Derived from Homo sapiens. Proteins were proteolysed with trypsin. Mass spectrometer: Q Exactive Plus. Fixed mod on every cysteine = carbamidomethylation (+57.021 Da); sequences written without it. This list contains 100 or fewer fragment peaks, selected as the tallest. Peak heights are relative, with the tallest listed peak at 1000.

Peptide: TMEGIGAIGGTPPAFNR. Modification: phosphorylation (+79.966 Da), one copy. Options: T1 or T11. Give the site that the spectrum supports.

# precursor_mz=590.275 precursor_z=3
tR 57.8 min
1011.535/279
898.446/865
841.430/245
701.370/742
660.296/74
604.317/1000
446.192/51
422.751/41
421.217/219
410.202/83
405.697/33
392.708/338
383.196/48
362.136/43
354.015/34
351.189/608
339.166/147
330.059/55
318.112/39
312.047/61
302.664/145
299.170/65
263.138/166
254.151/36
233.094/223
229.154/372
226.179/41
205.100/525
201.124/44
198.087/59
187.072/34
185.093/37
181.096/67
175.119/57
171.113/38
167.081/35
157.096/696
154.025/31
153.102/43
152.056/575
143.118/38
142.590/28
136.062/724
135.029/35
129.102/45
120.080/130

The fragment evidence, b2 at 233.094, b3 at 362.136 and b7 at 660.296, agrees with T11 but not with T1. The location is T11: TMEGIGAIGGT(+79.97)PPAFNR.

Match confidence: almost certain
Explained peaks: 120.08: imm. F; 143.12: internal GI-CO; 171.11: internal GI; 175.12: y1; 187.07: internal EG; 205.10: a2; 233.09: b2; 299.17: internal GIGA; 302.66: y5++; 318.11: internal MEG; 351.19: y6++; 362.14: b3; 392.71: y7-H3PO4++; 421.22: y8-H3PO4++; 604.32: y5; 660.30: b7; 701.37: y6; 841.43: y8-H3PO4; 898.45: y9-H3PO4; 1011.54: y10-H3PO4